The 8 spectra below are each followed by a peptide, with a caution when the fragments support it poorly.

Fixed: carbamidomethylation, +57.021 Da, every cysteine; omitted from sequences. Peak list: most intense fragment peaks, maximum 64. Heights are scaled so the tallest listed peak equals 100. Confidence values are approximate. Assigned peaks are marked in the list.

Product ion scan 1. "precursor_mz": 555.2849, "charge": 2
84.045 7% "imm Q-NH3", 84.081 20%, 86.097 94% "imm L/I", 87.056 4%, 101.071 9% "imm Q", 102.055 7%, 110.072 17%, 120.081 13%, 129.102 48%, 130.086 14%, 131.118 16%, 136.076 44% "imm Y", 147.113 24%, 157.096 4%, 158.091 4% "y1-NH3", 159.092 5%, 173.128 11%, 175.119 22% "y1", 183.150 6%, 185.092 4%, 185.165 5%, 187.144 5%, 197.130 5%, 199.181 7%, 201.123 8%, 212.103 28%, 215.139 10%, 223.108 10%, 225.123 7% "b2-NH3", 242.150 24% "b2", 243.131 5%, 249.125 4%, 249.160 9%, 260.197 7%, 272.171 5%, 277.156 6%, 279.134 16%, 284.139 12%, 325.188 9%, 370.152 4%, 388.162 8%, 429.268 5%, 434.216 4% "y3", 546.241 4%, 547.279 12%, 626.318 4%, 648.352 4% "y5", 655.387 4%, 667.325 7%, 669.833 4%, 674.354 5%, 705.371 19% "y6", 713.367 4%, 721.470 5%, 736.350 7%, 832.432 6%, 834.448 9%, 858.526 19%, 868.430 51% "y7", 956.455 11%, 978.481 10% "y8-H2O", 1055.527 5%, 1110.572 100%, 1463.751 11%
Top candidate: LQYGTLCVR
Probability correct: 90%
Modified residues: only the fixed ones; Bond coverage: 5 of 8

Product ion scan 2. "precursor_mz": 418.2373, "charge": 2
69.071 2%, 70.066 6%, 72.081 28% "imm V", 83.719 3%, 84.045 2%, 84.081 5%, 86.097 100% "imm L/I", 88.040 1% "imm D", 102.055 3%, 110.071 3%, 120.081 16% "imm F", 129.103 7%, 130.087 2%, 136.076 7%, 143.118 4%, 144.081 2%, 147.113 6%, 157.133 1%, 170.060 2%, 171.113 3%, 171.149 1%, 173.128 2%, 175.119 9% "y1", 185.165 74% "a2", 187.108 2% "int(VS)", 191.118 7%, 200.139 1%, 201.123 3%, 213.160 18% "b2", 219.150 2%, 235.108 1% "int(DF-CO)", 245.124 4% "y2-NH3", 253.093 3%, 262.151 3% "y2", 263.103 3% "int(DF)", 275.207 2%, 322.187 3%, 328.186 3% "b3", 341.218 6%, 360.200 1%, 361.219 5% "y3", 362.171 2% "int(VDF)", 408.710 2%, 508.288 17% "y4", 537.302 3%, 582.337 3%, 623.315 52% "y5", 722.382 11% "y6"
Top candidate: IVDFVSR
Probability correct: 99%
Modified residues: none; Bond coverage: 6 of 6

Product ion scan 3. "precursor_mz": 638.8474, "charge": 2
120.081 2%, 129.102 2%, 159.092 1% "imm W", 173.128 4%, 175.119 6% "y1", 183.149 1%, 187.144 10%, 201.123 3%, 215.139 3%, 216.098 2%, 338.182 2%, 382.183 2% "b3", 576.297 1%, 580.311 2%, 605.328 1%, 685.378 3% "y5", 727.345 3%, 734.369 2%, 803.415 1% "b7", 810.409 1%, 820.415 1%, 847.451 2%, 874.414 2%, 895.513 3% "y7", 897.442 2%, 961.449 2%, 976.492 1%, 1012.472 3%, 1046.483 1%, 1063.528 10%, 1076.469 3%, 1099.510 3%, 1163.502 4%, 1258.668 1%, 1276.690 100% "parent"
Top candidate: [Gln->pyro-Glu]-QNRPIPNWIR
Probability correct: 90%
Modified residues: cyclisation to pyroglutamate on the N-terminus; Bond coverage: 4 of 9; Protein's organism: Arabidopsis thaliana

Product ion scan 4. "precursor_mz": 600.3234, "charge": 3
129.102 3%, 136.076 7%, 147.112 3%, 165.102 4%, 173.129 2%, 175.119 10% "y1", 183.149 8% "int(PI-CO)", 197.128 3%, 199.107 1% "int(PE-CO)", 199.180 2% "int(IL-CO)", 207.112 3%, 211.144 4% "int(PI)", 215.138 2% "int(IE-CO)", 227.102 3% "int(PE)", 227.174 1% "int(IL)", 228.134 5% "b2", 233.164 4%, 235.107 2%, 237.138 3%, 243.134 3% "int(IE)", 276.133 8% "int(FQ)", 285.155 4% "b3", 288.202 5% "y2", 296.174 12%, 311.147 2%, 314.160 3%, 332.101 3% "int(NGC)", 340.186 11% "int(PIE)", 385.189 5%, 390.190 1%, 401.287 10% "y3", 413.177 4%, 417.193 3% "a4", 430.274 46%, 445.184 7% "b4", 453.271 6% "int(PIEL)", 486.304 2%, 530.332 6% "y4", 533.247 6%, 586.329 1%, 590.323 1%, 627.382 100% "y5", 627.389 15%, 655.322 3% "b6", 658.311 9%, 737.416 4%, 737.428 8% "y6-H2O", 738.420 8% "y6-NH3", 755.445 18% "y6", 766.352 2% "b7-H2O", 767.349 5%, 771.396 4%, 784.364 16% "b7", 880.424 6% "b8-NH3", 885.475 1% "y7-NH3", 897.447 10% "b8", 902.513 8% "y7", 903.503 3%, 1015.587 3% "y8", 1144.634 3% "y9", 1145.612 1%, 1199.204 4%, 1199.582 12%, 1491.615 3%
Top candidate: LNGCPIELFQPEILR
Probability correct: 99%
Modified residues: only the fixed ones; Bond coverage: 12 of 14

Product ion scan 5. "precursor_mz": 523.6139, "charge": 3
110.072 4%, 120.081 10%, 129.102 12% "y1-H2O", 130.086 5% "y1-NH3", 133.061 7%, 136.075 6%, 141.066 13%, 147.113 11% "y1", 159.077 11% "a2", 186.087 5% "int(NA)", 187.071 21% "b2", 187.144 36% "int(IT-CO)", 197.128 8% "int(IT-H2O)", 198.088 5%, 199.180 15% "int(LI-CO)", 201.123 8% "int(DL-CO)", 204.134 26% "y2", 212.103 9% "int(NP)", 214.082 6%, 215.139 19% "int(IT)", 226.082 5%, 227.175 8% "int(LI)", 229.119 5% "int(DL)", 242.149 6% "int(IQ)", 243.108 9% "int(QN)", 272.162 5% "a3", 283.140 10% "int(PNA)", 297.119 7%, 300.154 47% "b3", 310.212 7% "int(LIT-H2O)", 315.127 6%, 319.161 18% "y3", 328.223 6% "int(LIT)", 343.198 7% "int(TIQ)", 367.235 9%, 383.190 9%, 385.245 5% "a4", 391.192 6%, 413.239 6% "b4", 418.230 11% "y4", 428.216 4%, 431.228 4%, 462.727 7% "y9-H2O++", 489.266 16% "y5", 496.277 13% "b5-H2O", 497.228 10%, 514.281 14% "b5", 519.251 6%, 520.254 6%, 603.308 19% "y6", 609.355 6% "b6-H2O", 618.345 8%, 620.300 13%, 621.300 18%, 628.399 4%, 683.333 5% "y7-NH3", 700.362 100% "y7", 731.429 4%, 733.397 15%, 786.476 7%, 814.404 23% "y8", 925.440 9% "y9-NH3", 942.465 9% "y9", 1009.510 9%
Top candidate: ADLITIQNPNAVDGK
Probability correct: 99%
Modified residues: none; Bond coverage: 13 of 14

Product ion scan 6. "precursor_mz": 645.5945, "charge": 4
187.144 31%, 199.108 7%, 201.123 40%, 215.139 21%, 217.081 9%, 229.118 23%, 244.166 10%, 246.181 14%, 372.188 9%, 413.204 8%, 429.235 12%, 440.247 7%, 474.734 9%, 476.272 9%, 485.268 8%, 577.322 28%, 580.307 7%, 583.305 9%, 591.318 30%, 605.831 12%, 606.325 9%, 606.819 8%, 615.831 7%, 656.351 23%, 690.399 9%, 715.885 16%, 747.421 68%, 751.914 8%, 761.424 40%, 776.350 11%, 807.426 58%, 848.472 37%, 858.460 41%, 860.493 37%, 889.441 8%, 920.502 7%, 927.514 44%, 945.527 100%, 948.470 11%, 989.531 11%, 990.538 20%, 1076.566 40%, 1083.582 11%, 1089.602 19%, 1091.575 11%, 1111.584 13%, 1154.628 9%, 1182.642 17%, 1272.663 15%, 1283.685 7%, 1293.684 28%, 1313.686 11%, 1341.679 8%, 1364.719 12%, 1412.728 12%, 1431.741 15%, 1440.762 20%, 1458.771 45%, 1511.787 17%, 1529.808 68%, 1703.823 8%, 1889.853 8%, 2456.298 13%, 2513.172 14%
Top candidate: no confident match

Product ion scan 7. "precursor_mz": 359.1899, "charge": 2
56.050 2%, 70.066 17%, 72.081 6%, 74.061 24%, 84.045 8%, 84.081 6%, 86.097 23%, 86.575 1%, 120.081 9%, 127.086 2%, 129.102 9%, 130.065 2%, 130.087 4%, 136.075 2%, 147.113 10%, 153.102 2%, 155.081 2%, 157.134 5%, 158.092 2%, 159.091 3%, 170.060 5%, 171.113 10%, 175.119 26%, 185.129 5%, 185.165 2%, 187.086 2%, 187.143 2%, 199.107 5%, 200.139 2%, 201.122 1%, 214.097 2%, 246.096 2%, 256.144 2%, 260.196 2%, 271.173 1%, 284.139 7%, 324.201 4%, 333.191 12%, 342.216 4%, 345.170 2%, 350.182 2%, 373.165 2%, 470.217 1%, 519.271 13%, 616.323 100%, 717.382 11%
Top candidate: not identified

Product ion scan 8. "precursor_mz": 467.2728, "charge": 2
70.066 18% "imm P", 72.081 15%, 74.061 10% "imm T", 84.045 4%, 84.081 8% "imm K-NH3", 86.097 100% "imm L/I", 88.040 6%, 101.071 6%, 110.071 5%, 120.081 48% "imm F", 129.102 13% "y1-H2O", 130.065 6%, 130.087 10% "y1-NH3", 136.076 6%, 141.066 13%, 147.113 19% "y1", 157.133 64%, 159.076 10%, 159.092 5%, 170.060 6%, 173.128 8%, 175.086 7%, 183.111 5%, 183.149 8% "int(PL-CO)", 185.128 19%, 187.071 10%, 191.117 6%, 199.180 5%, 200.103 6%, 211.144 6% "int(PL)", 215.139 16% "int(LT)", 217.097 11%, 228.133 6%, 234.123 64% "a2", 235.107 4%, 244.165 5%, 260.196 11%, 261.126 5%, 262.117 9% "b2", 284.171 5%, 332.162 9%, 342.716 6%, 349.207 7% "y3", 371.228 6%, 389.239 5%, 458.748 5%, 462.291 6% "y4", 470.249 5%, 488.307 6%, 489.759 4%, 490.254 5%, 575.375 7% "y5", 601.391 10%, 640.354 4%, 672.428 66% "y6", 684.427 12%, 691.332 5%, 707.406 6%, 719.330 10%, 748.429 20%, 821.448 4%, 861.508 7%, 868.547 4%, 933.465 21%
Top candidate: NFPLLTTK
Probability correct: 80%
Lower-ranked matches: other, probability 20%

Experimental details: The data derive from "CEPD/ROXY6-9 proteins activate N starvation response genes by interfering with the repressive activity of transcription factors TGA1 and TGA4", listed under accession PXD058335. Sampled organism(s): Arabidopsis thaliana. Proximity labeling (TurboID) was used to identify proteins near the glutaredoxin-like protein ROXY9/CEPD in Arabidopsis roots, to understand how CEPDs activate nitrogen starvation response genes through TGA1/TGA4 transcription factors. Roots from UBQ10:HA2-TurboID-ROXY9 lines (cepd quadruple mutant background) and a UBQ10:HA2-TurboID control line, grown under full-nutrition or full-to-low nitrogen transfer regimes, were biotin-labeled in 4 independent experiments. The protease used was trypsin. The peptides were measured on Q Exactive HF. Where isotope peaks gave a fragment's charge, it was converted to its singly charged m/z.